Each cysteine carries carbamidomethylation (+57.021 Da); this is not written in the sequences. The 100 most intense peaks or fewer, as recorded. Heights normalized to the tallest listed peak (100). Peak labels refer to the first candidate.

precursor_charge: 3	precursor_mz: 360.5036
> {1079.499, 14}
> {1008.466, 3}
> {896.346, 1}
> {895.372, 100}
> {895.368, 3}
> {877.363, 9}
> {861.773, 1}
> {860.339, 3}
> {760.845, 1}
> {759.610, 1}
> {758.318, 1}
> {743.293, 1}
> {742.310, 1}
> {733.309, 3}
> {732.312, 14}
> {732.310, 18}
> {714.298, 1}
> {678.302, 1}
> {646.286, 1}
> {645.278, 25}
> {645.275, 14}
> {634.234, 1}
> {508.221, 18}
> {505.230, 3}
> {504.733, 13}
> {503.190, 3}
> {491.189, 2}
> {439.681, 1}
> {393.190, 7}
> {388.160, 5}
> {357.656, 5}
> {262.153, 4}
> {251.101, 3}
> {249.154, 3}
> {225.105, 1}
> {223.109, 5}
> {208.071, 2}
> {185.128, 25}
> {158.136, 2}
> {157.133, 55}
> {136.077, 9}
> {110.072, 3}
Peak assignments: 895.372 -> y7, 157.133 -> a2, 185.128 -> b2, 1079.499 -> prec, 504.733 -> y8(2+), 877.363 -> y7-18, 505.230 -> y8(2+) isotope, 1008.466 -> y8, 158.136 -> a2 isotope, 439.681 -> y7-17(2+)
Suggested sequence: ALENENFDK, probability 0.55

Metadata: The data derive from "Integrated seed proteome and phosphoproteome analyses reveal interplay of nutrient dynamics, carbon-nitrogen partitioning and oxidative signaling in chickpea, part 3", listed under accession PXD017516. Sample source (organism): Cicer arietinum. Sample details: material: seed; extract: TiO2 phosphopeptide enrichment. The digestion used trypsin. The mass spectrometer used for acquisition was TripleTOF 6600.